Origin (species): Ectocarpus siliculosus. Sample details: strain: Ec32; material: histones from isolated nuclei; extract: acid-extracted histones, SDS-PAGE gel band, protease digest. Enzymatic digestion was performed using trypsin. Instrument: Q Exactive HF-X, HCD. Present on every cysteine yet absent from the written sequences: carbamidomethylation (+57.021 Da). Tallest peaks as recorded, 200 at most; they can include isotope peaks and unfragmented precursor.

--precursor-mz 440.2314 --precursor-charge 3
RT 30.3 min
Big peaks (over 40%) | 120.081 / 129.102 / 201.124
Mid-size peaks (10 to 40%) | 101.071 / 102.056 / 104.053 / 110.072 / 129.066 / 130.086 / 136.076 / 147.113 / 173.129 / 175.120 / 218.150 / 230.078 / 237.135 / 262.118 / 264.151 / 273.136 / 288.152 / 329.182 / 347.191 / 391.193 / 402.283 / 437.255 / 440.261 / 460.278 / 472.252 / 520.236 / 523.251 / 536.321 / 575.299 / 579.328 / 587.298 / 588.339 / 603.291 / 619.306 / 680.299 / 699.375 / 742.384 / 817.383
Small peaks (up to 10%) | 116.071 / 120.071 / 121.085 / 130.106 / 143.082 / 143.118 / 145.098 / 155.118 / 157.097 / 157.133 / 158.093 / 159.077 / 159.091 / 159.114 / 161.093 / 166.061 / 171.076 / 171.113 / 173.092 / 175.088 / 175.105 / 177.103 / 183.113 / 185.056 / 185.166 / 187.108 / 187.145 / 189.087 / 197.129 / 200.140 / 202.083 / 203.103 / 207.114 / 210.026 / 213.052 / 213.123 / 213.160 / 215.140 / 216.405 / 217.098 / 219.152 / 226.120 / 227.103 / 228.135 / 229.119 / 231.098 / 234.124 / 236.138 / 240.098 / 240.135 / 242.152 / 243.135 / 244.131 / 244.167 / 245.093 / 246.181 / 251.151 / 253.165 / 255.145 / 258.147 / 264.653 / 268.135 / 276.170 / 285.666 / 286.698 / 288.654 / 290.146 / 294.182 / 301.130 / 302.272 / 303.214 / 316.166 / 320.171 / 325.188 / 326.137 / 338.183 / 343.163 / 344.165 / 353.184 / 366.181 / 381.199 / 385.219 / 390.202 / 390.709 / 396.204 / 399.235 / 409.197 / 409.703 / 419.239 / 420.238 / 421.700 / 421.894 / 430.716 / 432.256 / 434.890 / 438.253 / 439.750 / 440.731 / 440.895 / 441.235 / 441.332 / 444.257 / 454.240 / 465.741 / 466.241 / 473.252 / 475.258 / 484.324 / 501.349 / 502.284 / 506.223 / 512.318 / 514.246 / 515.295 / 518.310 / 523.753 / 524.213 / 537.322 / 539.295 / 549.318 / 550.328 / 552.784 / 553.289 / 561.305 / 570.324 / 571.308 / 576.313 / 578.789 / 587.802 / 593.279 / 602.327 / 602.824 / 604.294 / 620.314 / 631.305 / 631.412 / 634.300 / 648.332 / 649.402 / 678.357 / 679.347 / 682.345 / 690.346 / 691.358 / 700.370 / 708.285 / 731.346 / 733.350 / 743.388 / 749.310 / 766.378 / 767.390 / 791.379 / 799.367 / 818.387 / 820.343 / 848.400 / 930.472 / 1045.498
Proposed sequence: LRDSMQQLEAK 0.99
Chemical formula: C54H95N17O19S
Theoretical neutral mass: 1317.6711 Da
Precursor error: +1.0 ppm
Share of listed intensity explained: 28%
Cleavages seen: 8 of 10
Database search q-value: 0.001
Neutral mass: 1317.672 Da
Interpreted peaks: y1-H2O 129.102; y2-NH3 201.124; y1 147.113; b4 472.252; y2 218.150; b5 603.291; y1-NH3 130.086; imm(Q) 101.071; imm(M) 104.053; y4 460.278; imm(E) 102.056; y3-H2O 329.182; y3 347.191; a5 575.299; y5 588.339; y6-NH3 699.375; y5-NH3 571.308; b4 M+1 473.252; b6 731.346; a4 444.257; b6^2 366.181; b5 M+1 604.294; y2-H2O 200.140; y1-H2O M+1 130.106; b4-H2O 454.240; y2 M+1 219.152; b7-NH3^2 421.700; b3 385.219; y5-H2O 570.324; b2-NH3 253.165; y5-H2O^2 285.666